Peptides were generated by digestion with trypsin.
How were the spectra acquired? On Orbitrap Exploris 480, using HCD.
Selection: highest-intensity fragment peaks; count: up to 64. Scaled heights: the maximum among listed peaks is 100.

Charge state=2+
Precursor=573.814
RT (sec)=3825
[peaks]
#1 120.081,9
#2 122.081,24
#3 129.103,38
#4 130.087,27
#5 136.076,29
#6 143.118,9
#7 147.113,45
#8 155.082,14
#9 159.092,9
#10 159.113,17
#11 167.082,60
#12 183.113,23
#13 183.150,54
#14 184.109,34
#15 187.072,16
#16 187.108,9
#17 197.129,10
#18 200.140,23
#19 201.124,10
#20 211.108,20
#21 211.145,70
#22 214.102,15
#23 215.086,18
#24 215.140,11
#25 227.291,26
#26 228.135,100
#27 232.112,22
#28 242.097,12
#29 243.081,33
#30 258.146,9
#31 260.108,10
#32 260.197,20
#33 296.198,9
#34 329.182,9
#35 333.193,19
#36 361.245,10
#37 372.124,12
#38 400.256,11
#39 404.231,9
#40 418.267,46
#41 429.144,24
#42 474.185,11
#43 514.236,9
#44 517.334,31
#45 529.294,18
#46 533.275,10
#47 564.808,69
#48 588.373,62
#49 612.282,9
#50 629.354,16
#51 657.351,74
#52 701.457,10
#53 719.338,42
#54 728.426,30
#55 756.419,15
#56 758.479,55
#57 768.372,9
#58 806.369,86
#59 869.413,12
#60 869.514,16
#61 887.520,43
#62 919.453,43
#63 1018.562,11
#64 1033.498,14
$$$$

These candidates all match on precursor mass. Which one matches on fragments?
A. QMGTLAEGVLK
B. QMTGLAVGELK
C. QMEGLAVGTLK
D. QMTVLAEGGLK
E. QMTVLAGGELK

Result: C, QMEGLAVGTLK. For the b and y ions, the match counts are 5 for A, 5 for B, 11 for C, 5 for D and 5 for E.

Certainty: near certain
Annotated peaks: 147.113 y1, 260.197 y2, 361.245 y3, 418.267 y4, 517.334 y5, 588.373 y6, 701.457 y7, 758.479 y8, 887.520 y9, 1018.562 y10, 260.108 b2, 129.103 y1-H2O, 130.087 y1-NH3, 400.256 y4-H2O, 869.514 y9-H2O, 242.097 b2-H2O, 243.081 b2-NH3, 372.124 b3-NH3, 429.144 b4-NH3, 612.282 b6-H2O, 768.372 b8-H2O, 869.413 b9-H2O, 232.112 a2, 564.808 prec-H2O^2, 228.135 int AVG, 258.146 int VGT, 329.182 int AVGT